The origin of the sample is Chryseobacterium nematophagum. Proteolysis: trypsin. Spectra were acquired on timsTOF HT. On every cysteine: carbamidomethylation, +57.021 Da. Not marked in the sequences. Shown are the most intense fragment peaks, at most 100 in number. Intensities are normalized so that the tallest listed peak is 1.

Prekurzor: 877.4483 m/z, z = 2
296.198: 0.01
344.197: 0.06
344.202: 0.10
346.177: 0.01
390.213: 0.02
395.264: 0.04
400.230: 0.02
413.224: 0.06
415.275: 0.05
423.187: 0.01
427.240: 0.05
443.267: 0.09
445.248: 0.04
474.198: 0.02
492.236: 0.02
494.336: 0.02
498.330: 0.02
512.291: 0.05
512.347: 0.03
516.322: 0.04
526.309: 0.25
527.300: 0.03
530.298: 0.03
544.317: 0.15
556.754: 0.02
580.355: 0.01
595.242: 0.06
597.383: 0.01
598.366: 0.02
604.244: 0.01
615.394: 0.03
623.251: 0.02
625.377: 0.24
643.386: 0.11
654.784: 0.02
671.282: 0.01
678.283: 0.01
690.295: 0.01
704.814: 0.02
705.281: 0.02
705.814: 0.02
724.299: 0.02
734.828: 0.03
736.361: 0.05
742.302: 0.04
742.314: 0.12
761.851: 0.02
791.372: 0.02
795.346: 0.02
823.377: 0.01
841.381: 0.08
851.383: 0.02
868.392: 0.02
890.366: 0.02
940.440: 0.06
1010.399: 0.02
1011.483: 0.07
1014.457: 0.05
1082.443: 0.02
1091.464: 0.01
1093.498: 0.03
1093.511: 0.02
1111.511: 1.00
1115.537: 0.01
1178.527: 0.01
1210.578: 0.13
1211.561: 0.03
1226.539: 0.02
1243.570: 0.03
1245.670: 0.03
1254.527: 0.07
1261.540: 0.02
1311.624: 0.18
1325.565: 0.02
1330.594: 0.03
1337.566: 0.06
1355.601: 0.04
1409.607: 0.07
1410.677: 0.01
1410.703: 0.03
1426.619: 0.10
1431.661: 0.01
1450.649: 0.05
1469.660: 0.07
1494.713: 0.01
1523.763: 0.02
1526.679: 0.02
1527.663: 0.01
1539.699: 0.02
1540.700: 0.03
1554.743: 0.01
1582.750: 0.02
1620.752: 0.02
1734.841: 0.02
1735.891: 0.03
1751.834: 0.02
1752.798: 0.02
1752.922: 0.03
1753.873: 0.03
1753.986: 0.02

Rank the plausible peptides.
1) VMLVTVPYDGTSTWGK (very strong)

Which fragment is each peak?
b3 = 344.20; y3 = 390.21; a4 = 415.28; b4 = 443.27; int(MLVT) = 445.25; a5 = 516.32; b5-H2O = 526.31; b5 = 544.32; a6 = 615.39; b6-H2O = 625.38; b6 = 643.39; y7 = 736.36; y8 = 851.38; y9 = 1014.46; y10-H2O = 1093.50; y10 = 1111.51; y11 = 1210.58; y12 = 1311.62; y13 = 1410.68; y14 = 1523.76
Probable co-eluting peptide: ASYTSMTAVVFSDDMK (2+, m/z 876.90): b4 = 423.19; y5 = 595.24; b7 = 742.31; y7 = 841.38; y8 = 940.44; b10 = 1011.48; y11 = 1243.57; y13 = 1431.66